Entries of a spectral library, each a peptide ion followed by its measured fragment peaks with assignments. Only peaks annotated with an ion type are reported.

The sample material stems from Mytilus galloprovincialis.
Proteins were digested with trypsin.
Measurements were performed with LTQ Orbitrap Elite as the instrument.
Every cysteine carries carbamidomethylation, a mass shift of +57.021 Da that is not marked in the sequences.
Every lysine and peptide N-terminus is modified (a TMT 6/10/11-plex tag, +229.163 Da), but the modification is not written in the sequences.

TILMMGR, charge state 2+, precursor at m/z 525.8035
230.17;1.00 <cleaved tag>,
557.39;0.80 <b3>,
175.12;0.49 <y1>,
444.30;0.45 <b2>,
688.43;0.42 <b4>,
331.22;0.25 <b1>,
720.39;0.24 <y6>,
104.05;0.22 <M immonium>,
346.15;0.22 <y3-NH3>,
158.09;0.21 <y1-NH3>,
607.30;0.21 <y5>,
494.22;0.17 <y4>,
215.11;0.16 <y2-NH3>,
303.22;0.13 <a1>,
112.09;0.09 <R-NH3 immonium>,
416.31;0.09 <a2>,
232.14;0.08 <y2>,
477.19;0.08 <y4-NH3>,
363.18;0.07 <y3>,
819.47;0.07 <b5>,
660.43;0.07 <a4>,
529.39;0.06 <a3>
Match confidence: 99%

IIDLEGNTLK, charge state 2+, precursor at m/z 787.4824
230.17;1.00 <cleaved tag>,
571.36;0.67 <b3>,
343.25;0.40 <b1>,
315.26;0.36 <a1>,
376.28;0.28 <y1>,
761.47;0.25 <y5>,
1231.71;0.24 <y9>,
1118.63;0.22 <y8>,
1003.60;0.21 <y7>,
813.49;0.20 <b5>,
684.45;0.18 <b4>,
489.36;0.16 <y2>,
890.51;0.16 <y6>,
456.34;0.14 <b2>,
1085.60;0.13 <b8>,
984.56;0.10 <b7>,
590.41;0.10 <y3>,
870.52;0.09 <b6>,
1573.96;0.08 <precursor>,
785.49;0.05 <a5>,
704.45;0.04 <y4>,
656.45;0.03 <a4>,
986.57;0.03 <y7-NH3>,
1067.58;0.03 <b8-H2O>,
428.34;0.03 <a2>,
1101.60;0.03 <y8-NH3>,
1100.61;0.03 <y8-H2O>,
342.20;0.03 <int. IDL>,
229.12;0.03 <int. ID>,
102.06;0.02 <E immonium>,
215.14;0.02 <int. TL>,
273.12;0.02 <int. GNT>
Match confidence: 99%

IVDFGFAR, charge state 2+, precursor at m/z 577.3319
597.31;1.00 <y5>,
230.17;0.88 <cleaved tag>,
120.08;0.81 <F immonium>,
761.44;0.75 <b5>,
557.35;0.65 <b3>,
175.12;0.54 <y1>,
811.41;0.32 <y7>,
880.51;0.27 <a6>,
315.26;0.21 <a1>,
343.25;0.21 <b1>,
229.13;0.19 <y2-NH3>,
712.34;0.16 <y6>,
908.50;0.15 <b6>,
704.42;0.11 <b4>,
442.32;0.10 <b2>,
580.29;0.08 <y5-NH3>,
112.09;0.07 <R-NH3 immonium>,
433.22;0.06 <y4-NH3>,
246.16;0.06 <y2>,
676.42;0.06 <a4>,
450.24;0.05 <y4>,
376.20;0.05 <y3-NH3>
Match confidence: 99%